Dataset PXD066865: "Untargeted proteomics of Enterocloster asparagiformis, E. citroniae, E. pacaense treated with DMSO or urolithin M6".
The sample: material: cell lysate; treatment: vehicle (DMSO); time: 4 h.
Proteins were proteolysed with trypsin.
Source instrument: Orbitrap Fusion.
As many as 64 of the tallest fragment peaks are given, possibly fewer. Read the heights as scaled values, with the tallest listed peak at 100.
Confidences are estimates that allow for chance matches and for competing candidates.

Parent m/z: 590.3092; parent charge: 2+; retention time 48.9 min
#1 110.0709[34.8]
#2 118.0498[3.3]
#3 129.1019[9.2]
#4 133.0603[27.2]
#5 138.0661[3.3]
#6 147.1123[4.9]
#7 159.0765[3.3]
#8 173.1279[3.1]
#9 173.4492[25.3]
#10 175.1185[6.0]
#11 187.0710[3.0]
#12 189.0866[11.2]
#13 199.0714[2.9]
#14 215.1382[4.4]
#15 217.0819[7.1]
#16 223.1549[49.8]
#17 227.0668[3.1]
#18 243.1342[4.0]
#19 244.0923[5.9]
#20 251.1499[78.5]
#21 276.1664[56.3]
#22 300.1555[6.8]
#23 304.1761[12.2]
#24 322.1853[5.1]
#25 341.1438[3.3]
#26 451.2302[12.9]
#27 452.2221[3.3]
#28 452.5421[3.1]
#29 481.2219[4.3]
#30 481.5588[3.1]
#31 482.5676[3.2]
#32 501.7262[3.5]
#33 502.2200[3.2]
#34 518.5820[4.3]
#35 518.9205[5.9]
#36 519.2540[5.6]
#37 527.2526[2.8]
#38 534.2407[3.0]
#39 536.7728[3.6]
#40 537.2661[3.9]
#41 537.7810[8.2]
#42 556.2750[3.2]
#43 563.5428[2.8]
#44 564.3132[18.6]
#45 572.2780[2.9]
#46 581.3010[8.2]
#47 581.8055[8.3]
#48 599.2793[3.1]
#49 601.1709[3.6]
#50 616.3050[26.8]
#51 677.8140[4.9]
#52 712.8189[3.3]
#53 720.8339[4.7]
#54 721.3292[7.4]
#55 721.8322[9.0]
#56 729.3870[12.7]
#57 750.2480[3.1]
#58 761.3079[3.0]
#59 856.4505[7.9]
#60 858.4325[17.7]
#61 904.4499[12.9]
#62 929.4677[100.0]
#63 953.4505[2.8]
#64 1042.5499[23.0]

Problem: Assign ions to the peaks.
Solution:
* 175.1185 = y1 +R
* 276.1664 = y2 +T
* 519.2540 = y4 +QD
* 616.3050 = y5 +P
* 729.3870 = y6 +L
* 858.4325 = y7 +E
* 929.4677 = y8 +A
* 1042.5499 = y9 +L
* 251.1499 = b2 +HL
* 322.1853 = b3 +A
* 451.2302 = b4 +E
* 564.3132 = b5 +L
* 904.4499 = b8 +PQD
* 502.2200 = y4-NH3
* 599.2793 = y5-NH3
* 304.1761 = b3-H2O
* 223.1549 = a2
* 581.3010 = p-H2O^2
* 189.0866 = internal DT-CO
* 199.0714 = internal DT-H2O
* 215.1382 = internal EL-CO
* 217.0819 = internal DT
* 243.1342 = internal EL
* 244.0923 = internal QD
* 341.1438 = internal PQD
* 110.0709 = imm. H
* 581.8055 = p-H2O^2 13C

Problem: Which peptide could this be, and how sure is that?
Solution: HLAELPQDTR
How sure: high